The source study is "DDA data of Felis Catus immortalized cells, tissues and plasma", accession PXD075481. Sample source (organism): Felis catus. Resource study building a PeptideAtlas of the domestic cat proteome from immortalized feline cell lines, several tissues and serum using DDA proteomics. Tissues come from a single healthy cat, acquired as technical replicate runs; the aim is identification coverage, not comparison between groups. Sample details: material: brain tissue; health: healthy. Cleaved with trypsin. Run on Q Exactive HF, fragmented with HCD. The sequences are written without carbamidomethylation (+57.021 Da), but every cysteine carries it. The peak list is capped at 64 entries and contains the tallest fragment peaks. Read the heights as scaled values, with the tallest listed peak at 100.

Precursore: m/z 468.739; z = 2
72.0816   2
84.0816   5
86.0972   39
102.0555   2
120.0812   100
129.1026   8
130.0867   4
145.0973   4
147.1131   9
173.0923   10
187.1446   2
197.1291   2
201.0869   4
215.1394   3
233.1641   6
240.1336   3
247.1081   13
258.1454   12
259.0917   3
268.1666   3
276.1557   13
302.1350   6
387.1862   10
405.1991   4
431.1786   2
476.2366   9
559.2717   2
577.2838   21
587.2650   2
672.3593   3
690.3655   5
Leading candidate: [+42.0106]-GFLTAEEK
Match confidence: 99%
PTMs: acetylation on the N-terminus
Share of listed intensity explained: 95%
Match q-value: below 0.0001
Organism: Felis catus
Fragment matches: y1 (147.1131) | y2 (276.1557) | y3 (405.1991) | y4 (476.2366) | y5 (577.2838) | y6 (690.3655) | b2 (247.1081) | y1-H2O (129.1026) | y1-NH3 (130.0867) | y2-H2O (258.1454) | y3-H2O (387.1862) | y5-H2O (559.2717) | y6-H2O (672.3593) | int TA-CO (145.0973) | int TA (173.0923) | int LT-CO (187.1446) | int LT-H2O (197.1291) | int AE (201.0869) | int LT (215.1394) | int EE (259.0917) | int TAE (302.1350) | int TAEE (431.1786) | Imm-K-NH3 (84.0816) | Imm-L/I (86.0972) | Imm-E (102.0555) | Imm-F (120.0812)